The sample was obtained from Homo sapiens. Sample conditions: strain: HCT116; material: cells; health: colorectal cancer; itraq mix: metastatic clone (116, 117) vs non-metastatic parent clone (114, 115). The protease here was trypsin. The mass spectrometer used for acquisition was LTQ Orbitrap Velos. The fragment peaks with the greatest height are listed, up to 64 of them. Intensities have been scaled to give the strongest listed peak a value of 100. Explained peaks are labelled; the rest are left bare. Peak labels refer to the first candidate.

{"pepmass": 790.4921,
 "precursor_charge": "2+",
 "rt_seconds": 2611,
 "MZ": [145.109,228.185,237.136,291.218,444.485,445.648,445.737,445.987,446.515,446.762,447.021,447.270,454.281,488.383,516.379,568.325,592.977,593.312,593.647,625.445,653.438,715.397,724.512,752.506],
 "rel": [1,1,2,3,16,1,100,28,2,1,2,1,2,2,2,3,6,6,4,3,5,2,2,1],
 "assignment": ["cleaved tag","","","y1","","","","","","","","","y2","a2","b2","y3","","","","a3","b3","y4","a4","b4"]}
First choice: [iTRAQ4plex]-K[iTRAQ4plex]VHVIFNYK[iTRAQ4plex], probability 0.90
Modified residues: an iTRAQ 4-plex tag on the N-terminus, an iTRAQ 4-plex tag on K1 and an iTRAQ 4-plex tag on K9
Formula: C68[13C]9H122N17[15N]3O15
Monoisotopic mass: 1578.9612 Da
Precursor error: +5.4 ppm
Matched intensity: 13%
Bonds covered: 7 of 8
Residues whose order the peaks leave open: K1-V2